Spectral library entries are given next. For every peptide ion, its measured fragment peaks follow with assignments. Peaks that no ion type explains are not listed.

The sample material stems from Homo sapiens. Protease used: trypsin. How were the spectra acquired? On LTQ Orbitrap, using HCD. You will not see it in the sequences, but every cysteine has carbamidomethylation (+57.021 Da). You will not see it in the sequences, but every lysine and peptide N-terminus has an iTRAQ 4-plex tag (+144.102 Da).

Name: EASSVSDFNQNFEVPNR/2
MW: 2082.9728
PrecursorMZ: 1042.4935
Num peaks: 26
112.087 60 immonium R-NH3
120.081 190 immonium F
145.109 432 tag ion
158.092 88 y1-NH3
169.133 159 internal-VP-CO
175.119 318 y1
197.128 94 internal-VP
212.103 89 internal-PN
246.156 179 a1
272.135 78 y2-NH3
274.152 269 b1
345.188 413 b2
368.204 87 y3-H2O
369.187 131 y3-NH3
386.214 999 y3
404.225 78 a3
414.209 414 b3-H2O
432.219 245 b3
485.283 423 y4
491.257 143 a4
501.242 412 b4-H2O
519.252 163 b4
600.310 199 b5-H2O
614.326 111 y5
687.341 86 b6-H2O
820.381 83 b7
Assignment confidence: very strong